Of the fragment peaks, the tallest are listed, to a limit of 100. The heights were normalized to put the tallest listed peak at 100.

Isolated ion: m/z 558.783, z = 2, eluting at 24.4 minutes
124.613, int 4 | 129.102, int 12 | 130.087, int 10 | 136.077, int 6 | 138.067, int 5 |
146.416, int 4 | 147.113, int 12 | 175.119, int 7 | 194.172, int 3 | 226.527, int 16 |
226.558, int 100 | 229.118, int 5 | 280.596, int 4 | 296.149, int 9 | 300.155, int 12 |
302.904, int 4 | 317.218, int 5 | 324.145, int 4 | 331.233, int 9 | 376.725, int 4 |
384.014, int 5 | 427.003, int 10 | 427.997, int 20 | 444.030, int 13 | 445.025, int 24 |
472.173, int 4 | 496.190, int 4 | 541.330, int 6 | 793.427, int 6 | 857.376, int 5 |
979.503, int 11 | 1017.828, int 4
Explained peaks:
* 147.113 = y1
* 317.218 = y3
* 793.427 = y7
* 979.503 = y8
* 324.145 = b2
* 857.376 = b7
* 129.102 = y1-H2O
* 130.087 = y1-NH3
* 296.149 = a2
* 136.077 = immonium Y
Sequence: HWNYQAGIK, confident, 99%
Mods: none
Formula: C52H73N15O13
Bonds covered: 5 of 8
Residues the ladder does not order: N3-A6

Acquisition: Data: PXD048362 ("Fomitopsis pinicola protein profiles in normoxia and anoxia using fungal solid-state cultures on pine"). Source organism: Fomitopsis pinicola. Digestion was done with trypsin. Acquired on Orbitrap Exploris 480.